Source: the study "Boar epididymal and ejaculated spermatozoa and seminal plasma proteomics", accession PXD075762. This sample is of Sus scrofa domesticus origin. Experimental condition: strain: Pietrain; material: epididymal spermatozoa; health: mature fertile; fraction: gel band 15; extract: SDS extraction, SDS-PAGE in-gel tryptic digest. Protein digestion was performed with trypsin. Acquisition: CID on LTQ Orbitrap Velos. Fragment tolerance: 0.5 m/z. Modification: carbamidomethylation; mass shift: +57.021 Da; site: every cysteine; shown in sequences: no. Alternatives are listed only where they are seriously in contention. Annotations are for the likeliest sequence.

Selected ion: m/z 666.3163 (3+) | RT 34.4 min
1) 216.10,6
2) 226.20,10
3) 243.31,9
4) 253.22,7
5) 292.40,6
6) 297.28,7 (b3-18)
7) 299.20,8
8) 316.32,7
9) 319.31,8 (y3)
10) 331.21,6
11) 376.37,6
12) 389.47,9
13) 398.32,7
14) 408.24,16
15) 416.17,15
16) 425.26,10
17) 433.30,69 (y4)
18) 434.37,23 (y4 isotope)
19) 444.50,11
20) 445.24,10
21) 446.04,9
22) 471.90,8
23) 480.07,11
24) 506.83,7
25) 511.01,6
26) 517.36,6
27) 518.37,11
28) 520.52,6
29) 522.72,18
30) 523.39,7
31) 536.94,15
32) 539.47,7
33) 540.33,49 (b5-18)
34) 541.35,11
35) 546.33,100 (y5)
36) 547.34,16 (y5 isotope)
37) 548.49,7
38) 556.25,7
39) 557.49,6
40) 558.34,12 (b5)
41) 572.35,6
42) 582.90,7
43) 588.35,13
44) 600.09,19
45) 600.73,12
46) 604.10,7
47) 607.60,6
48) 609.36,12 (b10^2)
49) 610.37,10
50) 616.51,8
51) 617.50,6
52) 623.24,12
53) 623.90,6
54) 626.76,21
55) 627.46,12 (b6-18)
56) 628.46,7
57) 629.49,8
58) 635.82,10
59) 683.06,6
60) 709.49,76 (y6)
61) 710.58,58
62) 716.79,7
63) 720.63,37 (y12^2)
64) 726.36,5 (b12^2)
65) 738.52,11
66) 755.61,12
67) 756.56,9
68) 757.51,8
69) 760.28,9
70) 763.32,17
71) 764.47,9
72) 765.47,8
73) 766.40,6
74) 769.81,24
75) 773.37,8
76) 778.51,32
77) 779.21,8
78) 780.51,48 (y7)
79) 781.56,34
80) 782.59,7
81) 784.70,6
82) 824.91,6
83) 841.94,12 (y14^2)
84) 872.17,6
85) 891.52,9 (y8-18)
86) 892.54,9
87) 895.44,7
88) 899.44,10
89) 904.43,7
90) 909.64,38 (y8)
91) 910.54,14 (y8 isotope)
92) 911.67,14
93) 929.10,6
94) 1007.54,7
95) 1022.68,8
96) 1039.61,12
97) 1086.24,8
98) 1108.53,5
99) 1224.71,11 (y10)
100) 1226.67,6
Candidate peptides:
1) EANKN(+0.98)SKWEEAYINSGR (confidence 85%)
2) EAN(+0.98)KNSKWEEAYINSGR (confidence 5%)
The site of the modification is ambiguous.
Monoisotopic mass: 1995.9286 Da
Matched intensity: 40%
Bond coverage: 9 of 16
From protein: PMIS2 transmembrane protein (A0A8D0Z5A1)
Residues: 59-75
Precursor neutral mass: 1995.927 Da
Stretches of unproven order: E1-N3, K4-N5, S6-K7, W8-E9, S15-R17